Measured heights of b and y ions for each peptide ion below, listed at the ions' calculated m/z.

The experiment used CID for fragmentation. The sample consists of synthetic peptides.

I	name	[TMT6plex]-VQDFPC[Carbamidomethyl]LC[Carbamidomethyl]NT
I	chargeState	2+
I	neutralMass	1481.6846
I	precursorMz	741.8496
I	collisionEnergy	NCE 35
234.108 [2] <y2>
329.239 [2] <b1>
394.139 [12] <y3>
457.297 [3] <b2>
507.223 [5] <y4>
572.324 [13] <b3>
667.254 [2] <y5>
719.393 [100] <b4>
764.307 [68] <y6>
816.445 [2] <b5>
911.375 [5] <y7>
976.476 [14] <b6>
1026.402 [2] <y8>
1089.560 [38] <b7>
1154.460 [1] <y9>
1249.591 [21] <b8>

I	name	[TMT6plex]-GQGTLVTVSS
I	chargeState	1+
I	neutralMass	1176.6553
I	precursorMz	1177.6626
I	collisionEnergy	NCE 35
415.250 [5] <b2>
472.272 [3] <b3>
573.319 [23] <b4>
686.403 [55] <b5>
785.472 [100] <b6>
886.520 [70] <b7>
985.588 [79] <b8>
1072.620 [64] <b9>

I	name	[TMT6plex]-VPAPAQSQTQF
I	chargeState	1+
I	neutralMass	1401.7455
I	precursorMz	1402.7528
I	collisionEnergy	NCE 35
497.328 [6] <b3>
665.418 [4] <b5>
738.342 [2] <y6>
793.477 [9] <b6>
880.509 [5] <b7>
906.432 [42] <y8>
977.469 [2] <y9>
1008.568 [11] <b8>
1074.521 [100] <y10>
1109.615 [10] <b9>
1237.674 [26] <b10>

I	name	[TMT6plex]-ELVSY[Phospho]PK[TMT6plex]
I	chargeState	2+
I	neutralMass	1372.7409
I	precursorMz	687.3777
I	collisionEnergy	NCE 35
359.213 [54] <b1>
376.276 [28] <y1>
402.199 [2] <y4^2>
472.297 [77] <b2>
473.328 [92] <y2>
571.365 [100] <b3>
658.397 [29] <b4>
716.358 [11] <y3>
803.390 [99] <y4>
901.427 [23] <b5>
902.459 [64] <y5>
998.480 [6] <b6>
1015.543 [33] <y6>

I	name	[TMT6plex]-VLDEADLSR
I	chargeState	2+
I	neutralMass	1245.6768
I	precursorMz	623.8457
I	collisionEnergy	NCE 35
262.151 [2] <y2>
329.239 [15] <b1>
375.235 [75] <y3>
442.323 [9] <b2>
490.262 [3] <y4>
557.350 [76] <b3>
561.299 [19] <y5>
686.392 [16] <b4>
690.342 [57] <y6>
757.429 [7] <b5>
805.369 [8] <y7>
872.456 [100] <b6>
918.453 [23] <y8>
985.540 [10] <b7>
1072.572 [6] <b8>

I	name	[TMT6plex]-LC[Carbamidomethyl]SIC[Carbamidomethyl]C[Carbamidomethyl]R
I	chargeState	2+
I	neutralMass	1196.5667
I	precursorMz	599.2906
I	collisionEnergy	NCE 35
175.119 [6] <y1>
335.150 [10] <y2>
343.254 [35] <b1>
428.167 [2] <y6^2>
495.180 [16] <y3>
503.285 [31] <b2>
608.264 [10] <y4>
695.296 [33] <y5>
703.401 [72] <b4>
855.327 [100] <y6>
863.432 [67] <b5>
1023.462 [23] <b6>

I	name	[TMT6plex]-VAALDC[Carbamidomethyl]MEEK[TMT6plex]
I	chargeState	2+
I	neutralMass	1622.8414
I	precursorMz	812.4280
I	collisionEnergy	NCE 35
329.239 [26] <b1>
376.276 [25] <y1>
400.276 [27] <b2>
463.220 [1] <y5^2>
471.313 [36] <b3>
505.318 [23] <y2>
520.733 [1] <y6^2>
584.397 [21] <b4>
634.361 [13] <y3>
699.424 [99] <b5>
765.401 [11] <y4>
859.455 [11] <b6>
925.432 [100] <y5>
990.495 [9] <b7>
1040.459 [42] <y6>
1119.538 [24] <b8>
1153.543 [31] <y7>
1224.580 [32] <y8>
1248.580 [26] <b9>
1295.617 [54] <y9>

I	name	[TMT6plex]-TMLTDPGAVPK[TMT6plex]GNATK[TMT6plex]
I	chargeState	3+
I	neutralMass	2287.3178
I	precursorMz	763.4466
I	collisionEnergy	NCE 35
331.218 [2] <b1>
376.276 [3] <y1>
462.258 [3] <b2>
477.323 [2] <y2>
548.361 [2] <y3>
575.342 [4] <b3>
587.371 [54] <y7^2>
636.906 [8] <y8^2>
662.403 [1] <y4>
672.424 [3] <y9^2>
676.390 [4] <b4>
700.935 [2] <y10^2>
719.425 [6] <y5>
749.461 [100] <y11^2>
785.457 [1] <b11^2>
791.417 [61] <b5>
806.975 [2] <y12^2>
813.968 [1] <b12^2>
857.499 [3] <y13^2>
870.990 [1] <b13^2>
906.508 [1] <b14^2>
914.041 [2] <y14^2>
945.491 [2] <b7>
957.032 [2] <b15^2>
979.561 [3] <y15^2>
1016.528 [9] <b8>
1115.597 [9] <b9>
1173.736 [12] <y7>
1343.841 [2] <y9>

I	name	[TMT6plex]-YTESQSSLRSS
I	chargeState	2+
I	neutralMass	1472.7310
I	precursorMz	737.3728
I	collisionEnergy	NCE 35
393.234 [31] <b1>
462.267 [8] <y4>
494.281 [23] <b2>
549.299 [8] <y5>
623.324 [85] <b3>
636.331 [15] <y6>
641.335 [100] <b9^2>
684.852 [62] <b10^2>
710.356 [31] <b4>
764.390 [15] <y7>
838.414 [31] <b5>
851.422 [77] <y8>
925.446 [31] <b6>
980.464 [23] <y9>
1012.478 [23] <b7>
1081.512 [69] <y10>
1125.562 [15] <b8>

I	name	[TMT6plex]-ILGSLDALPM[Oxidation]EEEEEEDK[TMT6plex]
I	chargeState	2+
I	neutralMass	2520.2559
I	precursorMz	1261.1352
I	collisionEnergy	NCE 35
376.276 [14] <y1>
456.338 [7] <b2>
491.303 [5] <y2>
513.360 [5] <b3>
600.392 [12] <b4>
620.345 [5] <y3>
713.476 [12] <b5>
749.388 [9] <y4>
828.503 [86] <b6>
878.430 [7] <y5>
899.540 [53] <b7>
904.901 [2] <y13^2>
1004.959 [7] <y15^2>
1007.473 [7] <y6>
1012.624 [100] <b8>
1033.470 [5] <y16^2>
1109.677 [2] <b9>
1136.516 [9] <y7>
1385.755 [2] <b11>
1412.594 [2] <y9>
1509.646 [81] <y10>
1514.797 [2] <b12>
1622.730 [12] <y11>
1643.840 [5] <b13>
1693.768 [42] <y12>
1772.883 [2] <b14>
1808.795 [7] <y13>
1921.879 [2] <y14>

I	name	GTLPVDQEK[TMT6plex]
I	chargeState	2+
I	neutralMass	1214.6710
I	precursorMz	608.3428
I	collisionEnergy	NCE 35
376.276 [12] <y1>
468.282 [2] <b5>
472.766 [100] <y6^2>
505.318 [9] <y2>
529.308 [20] <y7^2>
579.832 [1] <y8^2>
583.309 [4] <b6>
633.377 [10] <y3>
711.367 [4] <b7>
748.404 [11] <y4>
840.410 [4] <b8>
847.472 [2] <y5>
944.525 [15] <y6>